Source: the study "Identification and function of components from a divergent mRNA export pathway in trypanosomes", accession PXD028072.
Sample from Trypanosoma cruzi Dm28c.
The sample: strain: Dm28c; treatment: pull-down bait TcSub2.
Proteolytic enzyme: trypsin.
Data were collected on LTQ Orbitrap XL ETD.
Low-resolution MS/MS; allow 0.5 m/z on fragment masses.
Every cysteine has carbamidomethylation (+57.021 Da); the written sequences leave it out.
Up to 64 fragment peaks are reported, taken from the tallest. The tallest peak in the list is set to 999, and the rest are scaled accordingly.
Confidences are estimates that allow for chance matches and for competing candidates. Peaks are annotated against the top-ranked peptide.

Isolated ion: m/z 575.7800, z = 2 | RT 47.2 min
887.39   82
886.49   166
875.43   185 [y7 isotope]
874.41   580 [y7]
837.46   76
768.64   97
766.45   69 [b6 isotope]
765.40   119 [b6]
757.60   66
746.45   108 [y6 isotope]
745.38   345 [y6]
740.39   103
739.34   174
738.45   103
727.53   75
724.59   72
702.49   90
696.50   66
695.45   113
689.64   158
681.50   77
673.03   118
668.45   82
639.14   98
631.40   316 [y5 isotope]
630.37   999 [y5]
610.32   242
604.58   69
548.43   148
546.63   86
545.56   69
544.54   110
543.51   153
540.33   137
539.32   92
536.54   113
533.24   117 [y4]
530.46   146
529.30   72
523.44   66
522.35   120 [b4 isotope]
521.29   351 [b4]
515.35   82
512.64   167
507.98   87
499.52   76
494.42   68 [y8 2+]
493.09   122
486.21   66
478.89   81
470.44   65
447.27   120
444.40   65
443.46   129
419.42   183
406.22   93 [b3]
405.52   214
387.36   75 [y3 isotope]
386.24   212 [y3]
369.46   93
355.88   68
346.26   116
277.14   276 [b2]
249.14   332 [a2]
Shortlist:
* YLEDPFPNR | 0.99
Modified residues: none | Molecular formula: C53H75N13O16 | Calculated monoisotopic mass: 1149.5455 Da | Cleavages seen: 6 of 8 | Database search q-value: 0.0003 | Organism: Trypanosoma cruzi